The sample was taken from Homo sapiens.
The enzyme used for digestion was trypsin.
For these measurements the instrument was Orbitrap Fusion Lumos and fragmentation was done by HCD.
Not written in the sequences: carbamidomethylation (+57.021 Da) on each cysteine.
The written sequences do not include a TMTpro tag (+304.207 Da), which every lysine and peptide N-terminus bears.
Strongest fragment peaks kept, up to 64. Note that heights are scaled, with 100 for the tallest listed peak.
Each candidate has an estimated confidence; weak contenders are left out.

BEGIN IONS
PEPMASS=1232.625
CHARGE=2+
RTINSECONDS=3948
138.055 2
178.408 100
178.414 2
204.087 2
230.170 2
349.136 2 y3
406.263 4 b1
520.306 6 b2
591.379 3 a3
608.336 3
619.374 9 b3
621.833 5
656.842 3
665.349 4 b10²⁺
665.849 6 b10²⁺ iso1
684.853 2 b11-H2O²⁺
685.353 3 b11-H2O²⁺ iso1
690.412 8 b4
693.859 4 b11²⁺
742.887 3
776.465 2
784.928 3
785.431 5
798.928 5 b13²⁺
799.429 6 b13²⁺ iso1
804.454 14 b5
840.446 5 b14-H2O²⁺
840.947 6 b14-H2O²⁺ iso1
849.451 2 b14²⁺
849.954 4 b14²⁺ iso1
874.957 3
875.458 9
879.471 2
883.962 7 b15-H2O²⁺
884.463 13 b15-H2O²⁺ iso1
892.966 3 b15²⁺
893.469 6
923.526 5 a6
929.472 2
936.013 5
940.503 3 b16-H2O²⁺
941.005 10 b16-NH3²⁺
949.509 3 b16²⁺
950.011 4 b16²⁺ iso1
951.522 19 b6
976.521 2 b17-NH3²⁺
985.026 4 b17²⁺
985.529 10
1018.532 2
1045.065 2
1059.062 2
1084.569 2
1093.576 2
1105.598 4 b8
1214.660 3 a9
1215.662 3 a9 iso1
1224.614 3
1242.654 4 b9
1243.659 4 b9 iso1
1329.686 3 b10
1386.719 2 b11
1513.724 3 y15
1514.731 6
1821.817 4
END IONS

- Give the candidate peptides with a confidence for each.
  TNVANFPGHSGPITSIAFSEN [99%]

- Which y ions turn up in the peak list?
  y3 and y15.

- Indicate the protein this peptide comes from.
  Pre-mRNA-processing factor 19 (PRPF19, Q9UMS4), residues 383 to 403.